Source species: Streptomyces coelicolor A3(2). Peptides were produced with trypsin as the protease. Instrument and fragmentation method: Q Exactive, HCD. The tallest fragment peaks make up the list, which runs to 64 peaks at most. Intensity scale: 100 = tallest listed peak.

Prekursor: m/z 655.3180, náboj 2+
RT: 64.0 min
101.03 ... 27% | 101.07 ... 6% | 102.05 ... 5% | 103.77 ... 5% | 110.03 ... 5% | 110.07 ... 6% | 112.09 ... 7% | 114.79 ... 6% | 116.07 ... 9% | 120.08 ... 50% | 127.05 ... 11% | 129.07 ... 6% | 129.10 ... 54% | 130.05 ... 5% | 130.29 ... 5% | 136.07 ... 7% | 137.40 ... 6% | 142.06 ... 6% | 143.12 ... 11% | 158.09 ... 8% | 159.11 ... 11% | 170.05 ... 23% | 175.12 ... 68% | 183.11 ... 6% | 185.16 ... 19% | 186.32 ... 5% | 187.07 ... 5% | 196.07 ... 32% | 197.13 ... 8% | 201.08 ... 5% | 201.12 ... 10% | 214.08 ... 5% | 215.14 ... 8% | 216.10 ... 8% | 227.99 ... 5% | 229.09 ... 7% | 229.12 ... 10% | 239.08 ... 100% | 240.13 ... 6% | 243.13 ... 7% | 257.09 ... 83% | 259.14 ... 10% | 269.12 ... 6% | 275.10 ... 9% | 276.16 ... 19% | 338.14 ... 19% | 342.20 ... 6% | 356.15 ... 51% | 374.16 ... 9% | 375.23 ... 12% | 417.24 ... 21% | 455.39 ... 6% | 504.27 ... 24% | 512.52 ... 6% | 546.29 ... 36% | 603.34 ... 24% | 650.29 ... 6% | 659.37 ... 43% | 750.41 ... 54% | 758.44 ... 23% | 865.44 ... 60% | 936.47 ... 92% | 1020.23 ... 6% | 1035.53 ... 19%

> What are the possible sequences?
(carb)-GSSVADFVEVTR [90%]

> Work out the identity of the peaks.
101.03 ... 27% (b1+) | 101.07 ... 6% (?) | 102.05 ... 5% (E immonium) | 103.77 ... 5% (?) | 110.03 ... 5% (?) | 110.07 ... 6% (?) | 112.09 ... 7% (R-NH3 immonium) | 114.79 ... 6% (?) | 116.07 ... 9% (?) | 120.08 ... 50% (F immonium) | 127.05 ... 11% (?) | 129.07 ... 6% (?) | 129.10 ... 54% (?) | 130.05 ... 5% (?) | 130.29 ... 5% (?) | 136.07 ... 7% (?) | 137.40 ... 6% (?) | 142.06 ... 6% (?) | 143.12 ... 11% (?) | 158.09 ... 8% (y1-NH3+) | 159.11 ... 11% (?) | 170.05 ... 23% (b2-H2O+) | 175.12 ... 68% (y1+) | 183.11 ... 6% (?) | 185.16 ... 19% (?) | 186.32 ... 5% (?) | 187.07 ... 5% (int AD) | 196.07 ... 32% (?) | 197.13 ... 8% (?) | 201.08 ... 5% (?) | 201.12 ... 10% (int VT) | 214.08 ... 5% (?) | 215.14 ... 8% (?) | 216.10 ... 8% (?) | 227.99 ... 5% (?) | 229.09 ... 7% (?) | 229.12 ... 10% (int VE) | 239.08 ... 100% (?) | 240.13 ... 6% (?) | 243.13 ... 7% (?) | 257.09 ... 83% (b3-H2O+) | 259.14 ... 10% (y2-NH3+) | 269.12 ... 6% (?) | 275.10 ... 9% (b3+) | 276.16 ... 19% (y2+) | 338.14 ... 19% (?) | 342.20 ... 6% (?) | 356.15 ... 51% (b4-H2O+) | 374.16 ... 9% (b4+) | 375.23 ... 12% (y3+) | 417.24 ... 21% (?) | 455.39 ... 6% (?) | 504.27 ... 24% (y4+) | 512.52 ... 6% (?) | 546.29 ... 36% (?) | 603.34 ... 24% (y5+) | 650.29 ... 6% (?) | 659.37 ... 43% (?) | 750.41 ... 54% (y6+) | 758.44 ... 23% (?) | 865.44 ... 60% (y7+) | 936.47 ... 92% (y8+) | 1020.23 ... 6% (?) | 1035.53 ... 19% (y9+)